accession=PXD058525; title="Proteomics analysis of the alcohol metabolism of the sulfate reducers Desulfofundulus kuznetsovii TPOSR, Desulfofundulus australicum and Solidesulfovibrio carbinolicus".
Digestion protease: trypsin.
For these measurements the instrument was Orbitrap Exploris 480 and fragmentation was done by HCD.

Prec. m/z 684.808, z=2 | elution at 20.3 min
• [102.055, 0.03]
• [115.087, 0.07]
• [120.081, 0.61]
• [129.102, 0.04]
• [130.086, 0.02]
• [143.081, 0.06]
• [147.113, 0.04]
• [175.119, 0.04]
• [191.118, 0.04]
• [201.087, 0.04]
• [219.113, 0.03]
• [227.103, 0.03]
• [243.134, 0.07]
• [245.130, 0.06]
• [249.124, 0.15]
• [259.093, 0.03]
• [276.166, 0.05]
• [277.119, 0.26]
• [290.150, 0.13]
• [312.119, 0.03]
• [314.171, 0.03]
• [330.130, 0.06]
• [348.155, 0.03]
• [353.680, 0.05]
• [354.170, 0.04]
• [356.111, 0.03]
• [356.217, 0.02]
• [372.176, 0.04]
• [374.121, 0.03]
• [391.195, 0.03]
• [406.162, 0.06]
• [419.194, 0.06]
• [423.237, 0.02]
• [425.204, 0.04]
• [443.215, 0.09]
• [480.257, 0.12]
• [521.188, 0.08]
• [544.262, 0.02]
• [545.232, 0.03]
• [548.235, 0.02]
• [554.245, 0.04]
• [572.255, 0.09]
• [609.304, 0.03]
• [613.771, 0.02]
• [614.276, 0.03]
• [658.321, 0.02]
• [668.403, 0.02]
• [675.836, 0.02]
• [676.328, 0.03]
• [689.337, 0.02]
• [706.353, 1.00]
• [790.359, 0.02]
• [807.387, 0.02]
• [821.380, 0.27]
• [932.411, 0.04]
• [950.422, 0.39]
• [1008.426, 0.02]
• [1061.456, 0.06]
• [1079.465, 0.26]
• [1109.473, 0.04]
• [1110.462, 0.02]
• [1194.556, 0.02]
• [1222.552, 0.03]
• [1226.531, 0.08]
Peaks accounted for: {"175.119": "y1", "276.166": "y2", "423.237": "y3", "480.257": "y4", "609.304": "y5", "706.353": "y6", "353.680": "y6²⁺", "821.380": "y7", "950.422": "y8", "1079.465": "y9", "1226.531": "y10", "613.771": "y10²⁺", "143.081": "b2", "290.150": "b3", "419.194": "b4", "548.235": "b5", "932.411": "y8-H2O", "1061.456": "y9-H2O", "115.087": "a2", "391.195": "a4", "191.118": "int. AF-CO", "219.113": "int. AF", "227.103": "int. PE", "249.124": "int. FT", "259.093": "int. EE", "277.119": "int. FE", "348.155": "int. AFE", "356.111": "int. EED-H2O", "374.121": "int. EED", "406.162": "int. FEE", "521.188": "int. FEED", "102.055": "immonium E", "120.081": "immonium F", "614.276": "y10²⁺ 13C"}
Peptide: AAFEEDPEGFTR (99%)
Elemental formula: C60H85N15O22
Explained intensity: 79%
Bond coverage: 10 of 11
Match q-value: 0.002
Neutral mass: 1367.601 Da
Residues whose order the peaks leave open: none